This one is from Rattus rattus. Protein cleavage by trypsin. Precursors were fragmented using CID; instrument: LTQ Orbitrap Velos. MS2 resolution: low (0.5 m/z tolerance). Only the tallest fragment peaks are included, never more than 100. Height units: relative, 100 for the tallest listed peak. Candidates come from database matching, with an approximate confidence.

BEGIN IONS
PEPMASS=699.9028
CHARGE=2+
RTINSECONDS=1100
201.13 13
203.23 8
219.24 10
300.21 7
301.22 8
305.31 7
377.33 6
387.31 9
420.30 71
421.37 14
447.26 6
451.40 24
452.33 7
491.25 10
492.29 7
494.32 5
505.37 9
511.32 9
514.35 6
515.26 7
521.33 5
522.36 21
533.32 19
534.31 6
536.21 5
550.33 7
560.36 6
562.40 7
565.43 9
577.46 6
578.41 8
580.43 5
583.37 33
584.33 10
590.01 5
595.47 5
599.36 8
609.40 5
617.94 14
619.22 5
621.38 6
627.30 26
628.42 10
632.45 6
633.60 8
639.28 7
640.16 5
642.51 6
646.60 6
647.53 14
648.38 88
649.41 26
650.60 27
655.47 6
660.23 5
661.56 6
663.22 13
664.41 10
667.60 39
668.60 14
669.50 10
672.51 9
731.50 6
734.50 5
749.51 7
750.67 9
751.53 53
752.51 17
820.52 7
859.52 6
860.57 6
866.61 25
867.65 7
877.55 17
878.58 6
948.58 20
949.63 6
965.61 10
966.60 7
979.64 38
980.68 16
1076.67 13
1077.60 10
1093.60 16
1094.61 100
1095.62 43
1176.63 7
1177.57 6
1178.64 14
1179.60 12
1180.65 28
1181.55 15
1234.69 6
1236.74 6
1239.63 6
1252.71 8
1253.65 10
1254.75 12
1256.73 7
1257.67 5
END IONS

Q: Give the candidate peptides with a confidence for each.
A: [iTRAQ8plex]-DIDTQAK[iTRAQ8plex] [very strong, 99%]

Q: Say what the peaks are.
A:
420.30  b1
421.37  b1 13C
451.40  y1
452.33  y1 13C
505.37  a2 or y2-NH3
522.36  y2
533.32  b2
534.31  b2 13C
632.45  y3-H2O
648.38  b3
649.41  b3 13C
650.60  y3
731.50  b4-H2O
734.50  y4-NH3
749.51  b4
751.53  y4
752.51  y4 13C
859.52  b5-H2O
866.61  y5
867.65  y5 13C
877.55  b5
878.58  b5 13C
948.58  b6
949.63  b6 13C
979.64  y6
980.68  y6 13C

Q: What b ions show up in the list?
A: b1, b2, b3, b4, b5 and b6.

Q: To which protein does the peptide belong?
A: Myb-like, SWIRM and MPN domain-containing protein 1 (Mysm1, D4A7T9, Rattus norvegicus), residues 644 to 650 (shared; other genes: 1).

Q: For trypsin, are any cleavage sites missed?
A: Missed sites: 0.